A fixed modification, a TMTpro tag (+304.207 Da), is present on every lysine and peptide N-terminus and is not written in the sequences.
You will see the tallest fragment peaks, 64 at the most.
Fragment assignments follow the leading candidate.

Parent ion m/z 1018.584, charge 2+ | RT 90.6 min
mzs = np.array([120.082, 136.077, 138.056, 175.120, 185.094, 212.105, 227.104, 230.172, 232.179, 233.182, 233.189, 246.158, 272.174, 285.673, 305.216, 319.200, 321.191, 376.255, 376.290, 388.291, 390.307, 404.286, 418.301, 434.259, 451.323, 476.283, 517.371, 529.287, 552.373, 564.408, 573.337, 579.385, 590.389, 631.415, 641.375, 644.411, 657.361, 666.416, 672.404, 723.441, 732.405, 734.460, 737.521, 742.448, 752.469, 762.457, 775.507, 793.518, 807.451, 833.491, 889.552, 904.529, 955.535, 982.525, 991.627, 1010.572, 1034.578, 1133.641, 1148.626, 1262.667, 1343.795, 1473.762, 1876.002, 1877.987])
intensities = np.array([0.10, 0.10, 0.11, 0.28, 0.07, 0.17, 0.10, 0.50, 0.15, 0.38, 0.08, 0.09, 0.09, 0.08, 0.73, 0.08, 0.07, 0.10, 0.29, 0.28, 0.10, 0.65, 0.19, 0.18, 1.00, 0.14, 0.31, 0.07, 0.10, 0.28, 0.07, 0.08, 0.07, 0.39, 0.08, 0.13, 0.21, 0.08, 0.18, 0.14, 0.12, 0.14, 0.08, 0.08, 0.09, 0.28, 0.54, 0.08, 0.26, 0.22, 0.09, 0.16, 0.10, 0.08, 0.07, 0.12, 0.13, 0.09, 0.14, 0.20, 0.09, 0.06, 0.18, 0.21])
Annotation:
- 451.32: y1 +K
- 564.41: y2 +I
- 775.51: y4 +PN
- 889.55: y5 +N
- 404.29: b1 +V
- 517.37: b2 +L
- 631.42: b3 +N
- 762.46: b4 +M
- 833.49: b5 +A
- 904.53: b6 +A
- 376.29: a1
- 734.46: a4
- 305.22: whole tag
Peptide candidates:
  VLNMAAENNPNIK, secure
Mods: only the fixed ones | Cleavages seen: 10 of 12 | Precursor neutral mass: 2035.153 Da | Order not fixed by the main ion series: E7-N8, P10-N11

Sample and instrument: The analysed material came from Mus musculus. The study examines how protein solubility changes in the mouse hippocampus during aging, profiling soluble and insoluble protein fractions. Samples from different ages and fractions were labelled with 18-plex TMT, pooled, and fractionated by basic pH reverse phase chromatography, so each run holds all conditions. Sample conditions: run type: fraction series; material: hippocampus; fraction: 8. Proteolysis was carried out with trypsin. MS instrument: Orbitrap Exploris 480 | fragmentation: HCD.